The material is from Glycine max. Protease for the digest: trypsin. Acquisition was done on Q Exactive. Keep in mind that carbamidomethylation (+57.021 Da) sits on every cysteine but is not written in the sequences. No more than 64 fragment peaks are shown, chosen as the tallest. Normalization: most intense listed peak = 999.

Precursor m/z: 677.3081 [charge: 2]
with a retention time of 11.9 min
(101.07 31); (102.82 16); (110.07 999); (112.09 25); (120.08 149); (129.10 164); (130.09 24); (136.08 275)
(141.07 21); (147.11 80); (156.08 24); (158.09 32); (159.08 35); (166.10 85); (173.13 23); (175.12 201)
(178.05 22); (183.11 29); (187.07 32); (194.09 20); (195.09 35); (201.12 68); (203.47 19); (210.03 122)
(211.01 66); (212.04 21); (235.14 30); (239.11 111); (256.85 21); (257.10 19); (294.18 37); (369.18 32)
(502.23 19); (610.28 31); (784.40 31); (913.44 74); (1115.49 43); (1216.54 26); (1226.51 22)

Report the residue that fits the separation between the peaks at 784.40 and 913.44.
Difference 129.04, in line with glutamate (E) (residue mass 129.04).

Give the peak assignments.
Imm-H 110.07
Imm-R-NH3 112.09
Imm-F 120.08
Imm-Y 136.08
y1-NH3 158.09
int(GE-CO) 159.08
y1 175.12
int(GE) 187.07
b2 239.11
y6 784.40
y7 913.44
y9 1115.49
y10 1216.54

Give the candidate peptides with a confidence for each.
HTSDEFYLGER
Estimated confidence: 99%

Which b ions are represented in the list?
b2.

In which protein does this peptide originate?
Lipoxygenase (LOC100803358, B3TDK9), residues 774 to 784.

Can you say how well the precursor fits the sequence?
By calculation the m/z is 677.3071, which means an error of +1.4 ppm.